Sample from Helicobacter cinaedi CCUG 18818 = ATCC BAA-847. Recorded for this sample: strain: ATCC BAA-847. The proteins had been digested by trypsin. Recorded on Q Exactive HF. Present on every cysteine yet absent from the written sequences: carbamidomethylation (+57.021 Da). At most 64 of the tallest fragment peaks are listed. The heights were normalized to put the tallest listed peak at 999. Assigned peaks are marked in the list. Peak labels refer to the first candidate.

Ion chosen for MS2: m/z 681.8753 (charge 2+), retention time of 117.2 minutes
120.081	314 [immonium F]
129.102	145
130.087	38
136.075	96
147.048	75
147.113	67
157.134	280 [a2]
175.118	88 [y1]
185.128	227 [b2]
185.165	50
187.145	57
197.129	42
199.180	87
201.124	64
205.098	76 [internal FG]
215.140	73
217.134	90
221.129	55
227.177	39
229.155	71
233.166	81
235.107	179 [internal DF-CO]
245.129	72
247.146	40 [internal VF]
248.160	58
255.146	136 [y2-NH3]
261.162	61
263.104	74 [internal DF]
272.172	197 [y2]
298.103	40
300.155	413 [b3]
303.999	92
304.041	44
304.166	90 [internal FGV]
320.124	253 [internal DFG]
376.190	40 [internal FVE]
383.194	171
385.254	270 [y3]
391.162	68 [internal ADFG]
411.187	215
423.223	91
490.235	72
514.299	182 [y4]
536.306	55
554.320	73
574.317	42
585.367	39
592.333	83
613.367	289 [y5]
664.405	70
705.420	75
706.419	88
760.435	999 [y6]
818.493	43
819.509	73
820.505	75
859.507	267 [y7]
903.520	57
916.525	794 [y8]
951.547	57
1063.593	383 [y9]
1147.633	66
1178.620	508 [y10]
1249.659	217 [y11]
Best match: IADFGVFVELPR
Assignment confidence: very high, 99%
Modified residues: none
Molecular formula: C65H99N15O17
Error: +1.3 ppm
Share of listed intensity explained: 68%
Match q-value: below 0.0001
Protein's organism: Helicobacter cinaedi
Precursor neutral mass: 1361.736 Da
Stretches of unproven order: none